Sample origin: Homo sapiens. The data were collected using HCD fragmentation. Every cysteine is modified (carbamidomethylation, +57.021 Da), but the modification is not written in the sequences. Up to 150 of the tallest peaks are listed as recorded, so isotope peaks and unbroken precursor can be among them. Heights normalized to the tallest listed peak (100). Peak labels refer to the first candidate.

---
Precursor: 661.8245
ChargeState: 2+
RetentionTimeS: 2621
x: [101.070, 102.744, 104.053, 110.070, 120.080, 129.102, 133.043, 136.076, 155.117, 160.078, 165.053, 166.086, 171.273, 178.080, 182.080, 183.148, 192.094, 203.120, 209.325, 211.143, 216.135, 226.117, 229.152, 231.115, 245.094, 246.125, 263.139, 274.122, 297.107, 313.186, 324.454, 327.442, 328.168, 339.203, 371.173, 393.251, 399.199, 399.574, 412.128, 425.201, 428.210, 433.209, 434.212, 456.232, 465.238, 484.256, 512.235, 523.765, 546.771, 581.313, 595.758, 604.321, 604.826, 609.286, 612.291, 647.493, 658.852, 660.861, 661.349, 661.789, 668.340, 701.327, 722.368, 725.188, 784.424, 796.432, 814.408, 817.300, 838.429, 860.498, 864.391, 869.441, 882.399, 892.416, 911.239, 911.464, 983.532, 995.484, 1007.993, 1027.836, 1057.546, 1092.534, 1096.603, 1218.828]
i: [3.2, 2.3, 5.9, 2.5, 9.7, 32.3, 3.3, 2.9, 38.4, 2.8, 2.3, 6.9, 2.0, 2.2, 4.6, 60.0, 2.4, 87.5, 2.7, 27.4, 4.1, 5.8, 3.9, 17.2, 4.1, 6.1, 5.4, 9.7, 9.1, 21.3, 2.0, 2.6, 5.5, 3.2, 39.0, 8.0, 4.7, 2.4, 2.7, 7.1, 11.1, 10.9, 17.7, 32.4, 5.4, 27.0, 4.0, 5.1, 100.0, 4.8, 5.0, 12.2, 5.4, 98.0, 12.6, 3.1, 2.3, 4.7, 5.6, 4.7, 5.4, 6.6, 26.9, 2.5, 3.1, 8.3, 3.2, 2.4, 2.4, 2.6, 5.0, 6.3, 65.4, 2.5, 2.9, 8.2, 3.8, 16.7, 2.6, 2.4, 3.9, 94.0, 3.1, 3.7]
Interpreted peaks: 182.080 y1 | 297.107 y2 | 425.201 y3 | 512.235 y4 | 609.286 y5 | 722.368 y6 | 882.399 y7 | 995.484 y8 | 1092.534 y9 | 546.771 y9²⁺ | 612.291 y10²⁺ | 231.115 b2 | 328.168 b3 | 864.391 y7-H2O | 203.120 a2 | 183.148 internal PI-CO | 211.143 internal PI | 216.135 internal SK | 246.125 internal IC-CO | 274.122 internal IC | 313.186 internal PSK | 371.173 internal PIC | 428.210 internal PSKD | 484.256 internal PICL | 668.340 internal PICLPS | 104.053 Imm-M | 133.043 Imm-C(cam) | 136.076 Imm-Y
Top candidate: VMPICLPSKDY
Est. probability: 70%
Close rivals: VMPICLPSKN(deam)Y - 20%
Another sequence also explains some of the peaks.
Precursor neutral mass: 1321.634 Da